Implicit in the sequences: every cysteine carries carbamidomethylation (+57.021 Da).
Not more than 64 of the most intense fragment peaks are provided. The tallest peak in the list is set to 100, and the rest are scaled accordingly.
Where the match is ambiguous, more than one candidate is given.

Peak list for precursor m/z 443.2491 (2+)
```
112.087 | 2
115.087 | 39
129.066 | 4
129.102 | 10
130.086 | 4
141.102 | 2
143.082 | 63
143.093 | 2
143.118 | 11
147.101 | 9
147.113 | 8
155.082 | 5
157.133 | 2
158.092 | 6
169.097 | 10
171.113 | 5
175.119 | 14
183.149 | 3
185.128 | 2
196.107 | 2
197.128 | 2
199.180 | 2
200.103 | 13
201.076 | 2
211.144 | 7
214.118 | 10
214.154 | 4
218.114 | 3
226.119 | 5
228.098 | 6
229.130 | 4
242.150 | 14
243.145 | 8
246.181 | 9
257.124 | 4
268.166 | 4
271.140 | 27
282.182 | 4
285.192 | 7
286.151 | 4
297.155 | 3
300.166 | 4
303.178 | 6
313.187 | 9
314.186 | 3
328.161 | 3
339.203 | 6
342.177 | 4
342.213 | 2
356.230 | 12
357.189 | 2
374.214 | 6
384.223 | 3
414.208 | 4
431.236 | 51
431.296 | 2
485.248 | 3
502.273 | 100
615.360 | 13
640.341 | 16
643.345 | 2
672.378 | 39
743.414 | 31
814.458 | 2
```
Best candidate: AAAGIAGAGAR (very likely)
Molecular formula: C36H64N14O12
Precursor error: +0.9 ppm
Share of listed intensity explained: 79%
Order not shown by the fragments: none
Annotation: y_6+ 502.273 | b_2+ 143.082 | y_5+ 431.236 | a_2+ 115.087 | y_8+ 672.378 | y_9+ 743.414 | b_4+ 271.140 | b_9+ 640.341 | internal-AGI 242.150 | y_1+ 175.119 | y_7+ 615.360 | internal-AAG 200.103 | a_5+ 356.230 | internal-GI-CO 143.118 | b_3+ 214.118 | internal-AAGI 313.187 | a_4+ 243.145 | y_1-NH3+ 158.092 | y_3+ 303.178 | y_4+ 374.214 | internal-GI 171.113 | y_3-NH3+ 286.151 | internal-AG 129.066 | internal-AGAG 257.124 | y_5-NH3+ 414.208 | y_2-NH3+ 229.130 | b_5+ 384.223 | y_6-NH3+ 485.248 | internal-IA 185.128 | internal-IA-CO 157.133 | immonium R-NH3 112.087 | y_4-NH3+ 357.189 | b_3-H2O+ 196.107 | y_10+ 814.458

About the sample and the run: Source organism: Chlamydomonas reinhardtii. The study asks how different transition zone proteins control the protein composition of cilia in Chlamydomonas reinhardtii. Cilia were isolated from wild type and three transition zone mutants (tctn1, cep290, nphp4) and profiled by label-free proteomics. The sample: strain: 21gr (CC-1690, mt+); genotype: wild type; material: cilia. Enzyme used for proteolysis: trypsin. The spectra come from Q Exactive HF, and fragmentation was by HCD.